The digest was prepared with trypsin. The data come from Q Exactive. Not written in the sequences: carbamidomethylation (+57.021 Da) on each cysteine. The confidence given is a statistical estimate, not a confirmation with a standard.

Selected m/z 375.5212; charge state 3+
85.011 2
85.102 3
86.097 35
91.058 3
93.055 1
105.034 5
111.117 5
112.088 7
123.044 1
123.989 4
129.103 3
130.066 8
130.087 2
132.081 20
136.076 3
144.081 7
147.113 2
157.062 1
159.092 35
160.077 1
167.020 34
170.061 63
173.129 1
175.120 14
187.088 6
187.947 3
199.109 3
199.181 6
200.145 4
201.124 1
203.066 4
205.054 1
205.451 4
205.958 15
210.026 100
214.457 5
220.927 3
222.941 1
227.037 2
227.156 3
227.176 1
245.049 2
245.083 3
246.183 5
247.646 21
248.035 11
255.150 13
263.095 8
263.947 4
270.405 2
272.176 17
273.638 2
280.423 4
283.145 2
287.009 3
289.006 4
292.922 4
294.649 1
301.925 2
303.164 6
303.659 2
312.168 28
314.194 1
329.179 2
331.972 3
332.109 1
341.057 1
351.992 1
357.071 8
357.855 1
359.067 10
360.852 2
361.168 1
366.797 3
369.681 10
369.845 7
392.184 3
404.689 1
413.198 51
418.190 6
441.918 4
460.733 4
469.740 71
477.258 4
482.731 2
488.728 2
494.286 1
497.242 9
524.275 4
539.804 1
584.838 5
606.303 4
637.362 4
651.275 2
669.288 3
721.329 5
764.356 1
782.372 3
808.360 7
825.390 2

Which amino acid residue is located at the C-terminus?
R, that is, arginine.

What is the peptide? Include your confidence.
WISDEYRR
Confidence: 99%

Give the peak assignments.
175.120 [y1], 494.286 [y3], 247.646 [y3++], 312.168 [y4++], 369.681 [y5++], 825.390 [y6], 413.198 [y6++], 469.740 [y7++], 314.194 [y2-NH3], 477.258 [y3-NH3], 606.303 [y4-NH3], 303.164 [y4-H2O++], 721.329 [y5-NH3], 361.168 [y5-NH3++], 808.360 [y6-NH3], 460.733 [y7-H2O++], 272.176 [a2], 369.845 [parent-NH3+++], 173.129 [int(IS-CO)], 201.124 [int(IS)], 203.066 [int(SD)], 332.109 [int(SDE)], 86.097 [Imm-L/I], 112.088 [Imm-R-NH3], 136.076 [Imm-Y], 159.092 [Imm-W]

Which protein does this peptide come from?
Eukaryotic translation initiation factor 3 subunit 7-like protein, putative (Tc00.1047053506943.160, Q4DCN0, Trypanosoma cruzi), residues 372 to 379 (shared; other genes: 1).

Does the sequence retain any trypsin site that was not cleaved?
missed=1; after R7.

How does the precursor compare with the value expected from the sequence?
The calculated m/z is 375.5210, so the error is +0.6 ppm.

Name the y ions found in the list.
y1, y3, y4, y5, y6 and y7.